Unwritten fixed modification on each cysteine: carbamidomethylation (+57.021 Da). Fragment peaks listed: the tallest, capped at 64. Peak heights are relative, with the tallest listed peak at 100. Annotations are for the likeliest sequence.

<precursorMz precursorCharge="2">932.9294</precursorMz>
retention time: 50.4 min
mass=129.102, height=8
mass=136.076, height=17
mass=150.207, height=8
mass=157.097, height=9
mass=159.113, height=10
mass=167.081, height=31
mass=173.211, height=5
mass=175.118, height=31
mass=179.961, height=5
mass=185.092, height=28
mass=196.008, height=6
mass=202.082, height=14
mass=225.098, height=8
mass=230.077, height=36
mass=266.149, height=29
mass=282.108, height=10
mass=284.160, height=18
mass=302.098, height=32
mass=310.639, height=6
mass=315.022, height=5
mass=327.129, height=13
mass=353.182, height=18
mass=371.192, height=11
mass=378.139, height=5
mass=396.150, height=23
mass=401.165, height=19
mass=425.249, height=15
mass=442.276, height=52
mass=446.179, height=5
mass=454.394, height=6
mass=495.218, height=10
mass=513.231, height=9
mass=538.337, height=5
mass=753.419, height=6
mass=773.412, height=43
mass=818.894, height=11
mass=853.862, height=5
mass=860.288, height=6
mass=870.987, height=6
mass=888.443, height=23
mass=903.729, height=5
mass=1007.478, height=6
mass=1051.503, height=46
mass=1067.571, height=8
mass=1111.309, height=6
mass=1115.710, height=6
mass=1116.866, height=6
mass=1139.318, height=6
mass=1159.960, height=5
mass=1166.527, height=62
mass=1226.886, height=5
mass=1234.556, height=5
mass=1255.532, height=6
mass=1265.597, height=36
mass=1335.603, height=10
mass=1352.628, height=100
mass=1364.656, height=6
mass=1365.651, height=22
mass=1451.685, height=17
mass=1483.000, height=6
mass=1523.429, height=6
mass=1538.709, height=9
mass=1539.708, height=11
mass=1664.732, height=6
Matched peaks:
175.12	y1+
442.28	y4+
773.41	y7+
888.44	y8+
1051.50	y9+
1166.53	y10+
1265.60	y11+
1352.63	y12+
1451.69	y13+
230.08	b2+
327.13	b3+
513.23	b5+
425.25	y4-NH3+
1335.60	y12-NH3+
396.15	b4-H2O+
495.22	b5-H2O+
202.08	a2+
157.10	PS-CO internal
167.08	PS-H2O internal
185.09	PS internal
266.15	PSV-H2O internal
284.16	PSV internal
371.19	PSVS internal
136.08	Imm-Y
Suggested sequence: NDPSVSVDYN(+0.98)TTEPAVR, very high, 99%
Molecular formula: C78H121N21O32
Error: -2.4 ppm
Protein: Tensin-2 (TNS2, Q63HR2)
Location: 436-452
Order taken from the database: N1-D2, T11-E13, P14-V16

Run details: Material from Homo sapiens was analysed. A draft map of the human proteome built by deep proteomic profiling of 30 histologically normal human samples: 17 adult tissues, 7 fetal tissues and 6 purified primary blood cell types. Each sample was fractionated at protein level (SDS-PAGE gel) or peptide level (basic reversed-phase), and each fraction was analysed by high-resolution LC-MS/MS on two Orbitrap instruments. Conditions of this sample: clinical group: histologically normal; time: adult; material: gallbladder; extract: basic reversed-phase peptide fractionation; method: basic reversed-phase fractionation, LTQ Orbitrap Elite; fraction: 16. The protein sample was treated with trypsin for digestion. The data were collected using HCD fragmentation.